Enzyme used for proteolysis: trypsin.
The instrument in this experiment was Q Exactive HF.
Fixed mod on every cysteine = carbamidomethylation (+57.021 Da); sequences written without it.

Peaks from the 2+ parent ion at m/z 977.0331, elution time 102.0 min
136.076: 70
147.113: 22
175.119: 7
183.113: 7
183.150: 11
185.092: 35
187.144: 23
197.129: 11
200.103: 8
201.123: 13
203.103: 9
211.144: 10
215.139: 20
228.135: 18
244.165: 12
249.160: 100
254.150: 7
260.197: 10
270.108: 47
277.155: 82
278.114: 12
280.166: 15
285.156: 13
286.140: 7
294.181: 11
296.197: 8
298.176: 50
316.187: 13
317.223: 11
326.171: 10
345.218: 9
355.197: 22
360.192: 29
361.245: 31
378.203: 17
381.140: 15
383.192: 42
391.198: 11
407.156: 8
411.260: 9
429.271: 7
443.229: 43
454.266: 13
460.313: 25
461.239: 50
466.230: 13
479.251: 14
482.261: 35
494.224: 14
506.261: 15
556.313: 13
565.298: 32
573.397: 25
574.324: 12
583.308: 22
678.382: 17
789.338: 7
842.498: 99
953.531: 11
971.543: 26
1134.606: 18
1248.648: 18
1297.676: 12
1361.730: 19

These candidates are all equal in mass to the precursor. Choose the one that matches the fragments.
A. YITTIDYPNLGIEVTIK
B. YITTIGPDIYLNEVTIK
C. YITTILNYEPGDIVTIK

The answer is C, YITTILNYEPGDIVTIK.

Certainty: confident
Ions assigned:
* 147.113 = y_1
* 260.197 = y_2
* 361.245 = y_3
* 460.313 = y_4
* 573.397 = y_5
* 842.498 = y_8
* 971.543 = y_9
* 1134.606 = y_10
* 1248.648 = y_11
* 1361.730 = y_12
* 277.155 = b_2
* 378.203 = b_3
* 479.251 = b_4
* 953.531 = y_9-H2O
* 360.192 = b_3-H2O
* 461.239 = b_4-H2O
* 574.324 = b_5-H2O
* 249.160 = a_2
* 183.113 = VT-H2O internal
* 185.092 = TT-H2O internal
* 187.144 = IT-CO internal
* 197.129 = IT-H2O internal
* 201.123 = VT internal
* 203.103 = TT internal
* 215.139 = IT internal
* 228.135 = LN internal
* 270.108 = PGD internal
* 278.114 = NY internal
* 286.140 = GDI internal
* 298.176 = ITT-H2O internal
* 316.187 = ITT internal
* 383.192 = PGDI internal
* 391.198 = LNY internal
* 407.156 = NYE internal
* 429.271 = ITTI internal
* 482.261 = PGDIV internal
* 583.308 = PGDIVT internal
* 136.076 = imm Y